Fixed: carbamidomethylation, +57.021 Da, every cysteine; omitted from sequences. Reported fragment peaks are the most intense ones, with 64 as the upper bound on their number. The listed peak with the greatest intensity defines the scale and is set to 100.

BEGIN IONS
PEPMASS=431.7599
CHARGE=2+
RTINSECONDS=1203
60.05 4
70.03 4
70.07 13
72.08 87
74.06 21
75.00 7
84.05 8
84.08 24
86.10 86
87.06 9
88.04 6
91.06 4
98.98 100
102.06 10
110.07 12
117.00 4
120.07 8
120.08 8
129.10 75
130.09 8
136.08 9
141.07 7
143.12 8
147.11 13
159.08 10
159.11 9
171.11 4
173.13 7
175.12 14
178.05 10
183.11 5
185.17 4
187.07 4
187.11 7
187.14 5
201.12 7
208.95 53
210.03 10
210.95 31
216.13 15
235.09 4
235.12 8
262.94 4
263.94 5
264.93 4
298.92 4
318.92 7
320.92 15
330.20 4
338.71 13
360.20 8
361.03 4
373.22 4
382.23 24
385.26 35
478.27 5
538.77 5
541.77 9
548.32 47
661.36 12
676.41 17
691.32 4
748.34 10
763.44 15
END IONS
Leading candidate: VSKYPLR
P(correct): 98%
Mods: none
Mass error: -2.3 ppm
Matched intensity: 42%
Backbone bonds with an ion: 5 of 6
Source protein: Fibronectin (FN1, P02751)
Location: 1048-1054
Observed mass: 861.505 Da
Assignments:
60.05: S immonium
70.07: P immonium
72.08: V immonium
84.08: K-17 immonium
86.10: L/I immonium
136.08: Y immonium
159.11: a2
175.12: y1
187.11: b2
330.20: y5-17^2+
338.71: y5^2+
373.22: y6-18^2+
382.23: y6^2+
385.26: y3
478.27: b4
548.32: y4
676.41: y5
763.44: y6

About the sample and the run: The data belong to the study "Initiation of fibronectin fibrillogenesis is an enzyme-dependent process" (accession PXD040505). organism=Homo sapiens. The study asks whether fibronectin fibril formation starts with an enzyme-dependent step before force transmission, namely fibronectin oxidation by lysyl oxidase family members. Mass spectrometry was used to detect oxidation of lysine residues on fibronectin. Digestion was done with trypsin. Fragmentation technique: HCD.